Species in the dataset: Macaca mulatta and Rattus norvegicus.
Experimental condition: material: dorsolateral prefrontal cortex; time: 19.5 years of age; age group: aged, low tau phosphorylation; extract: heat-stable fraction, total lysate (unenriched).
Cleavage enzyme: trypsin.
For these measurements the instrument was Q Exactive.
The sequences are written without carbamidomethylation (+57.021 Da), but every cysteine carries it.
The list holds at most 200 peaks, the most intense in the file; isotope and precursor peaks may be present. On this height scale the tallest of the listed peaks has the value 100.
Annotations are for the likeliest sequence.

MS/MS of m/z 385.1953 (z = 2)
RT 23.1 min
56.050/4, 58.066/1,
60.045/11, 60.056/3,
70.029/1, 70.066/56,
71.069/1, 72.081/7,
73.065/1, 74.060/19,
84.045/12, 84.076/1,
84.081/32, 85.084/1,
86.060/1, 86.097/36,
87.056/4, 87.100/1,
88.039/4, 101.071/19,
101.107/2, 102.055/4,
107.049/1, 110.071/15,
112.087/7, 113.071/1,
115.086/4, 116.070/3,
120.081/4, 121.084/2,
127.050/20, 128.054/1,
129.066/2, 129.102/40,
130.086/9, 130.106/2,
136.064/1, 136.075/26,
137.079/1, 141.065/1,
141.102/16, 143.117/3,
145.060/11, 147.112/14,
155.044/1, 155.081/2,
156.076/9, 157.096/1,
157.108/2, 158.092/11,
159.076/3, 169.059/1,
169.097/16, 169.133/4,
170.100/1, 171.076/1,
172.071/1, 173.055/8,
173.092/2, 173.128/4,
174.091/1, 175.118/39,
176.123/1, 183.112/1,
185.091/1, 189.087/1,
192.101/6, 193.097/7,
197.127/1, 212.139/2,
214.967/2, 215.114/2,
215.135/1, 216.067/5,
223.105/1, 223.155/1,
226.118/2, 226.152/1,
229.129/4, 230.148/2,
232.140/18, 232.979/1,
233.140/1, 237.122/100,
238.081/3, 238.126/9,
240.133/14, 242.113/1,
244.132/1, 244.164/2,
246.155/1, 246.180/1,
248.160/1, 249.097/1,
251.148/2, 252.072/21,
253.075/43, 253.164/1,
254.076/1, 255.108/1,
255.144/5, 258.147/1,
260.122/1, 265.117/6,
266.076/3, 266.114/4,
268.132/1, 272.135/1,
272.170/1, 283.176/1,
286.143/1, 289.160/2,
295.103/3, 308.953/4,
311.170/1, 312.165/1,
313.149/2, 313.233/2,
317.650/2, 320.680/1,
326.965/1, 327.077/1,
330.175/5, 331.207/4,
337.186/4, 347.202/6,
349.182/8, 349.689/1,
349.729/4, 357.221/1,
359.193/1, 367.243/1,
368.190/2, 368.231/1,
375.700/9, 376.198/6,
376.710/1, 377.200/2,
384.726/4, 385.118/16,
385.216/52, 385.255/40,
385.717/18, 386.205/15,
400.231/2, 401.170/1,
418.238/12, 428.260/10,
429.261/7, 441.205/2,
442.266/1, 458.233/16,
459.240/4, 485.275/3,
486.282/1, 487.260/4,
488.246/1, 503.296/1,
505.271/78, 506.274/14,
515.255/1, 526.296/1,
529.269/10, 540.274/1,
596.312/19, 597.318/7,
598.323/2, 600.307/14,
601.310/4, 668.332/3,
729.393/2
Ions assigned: 175.118: y1, 246.155: y2, 347.202: y3, 418.238: y4, 505.271: y5, 668.332: y6, 265.117: b2, 157.108: y1-H2O, 158.092: y1-NH3, 229.129: y2-NH3, 330.175: y3-NH3, 400.231: y4-H2O, 487.260: y5-H2O, 488.246: y5-NH3, 244.132: y5-H2O^2+, 74.060: a1, 237.122: a2, 242.113: SAT-H2O internal, 260.122: SAT internal, 60.045: S immonium, 112.087: R-NH3 immonium, 136.075: Y immonium, 137.079: Y immonium isotope, 176.123: y1 isotope, 238.126: a2 isotope, 506.274: y5 isotope
Proposed peptide: TYSATAR
Confidence: 99%
Not ruled out: none
PTMs: none | Elemental formula: C32H52N10O12 | Mass error: -0.7 ppm | Share of listed intensity explained: 29% | Residues whose order the peaks leave open: none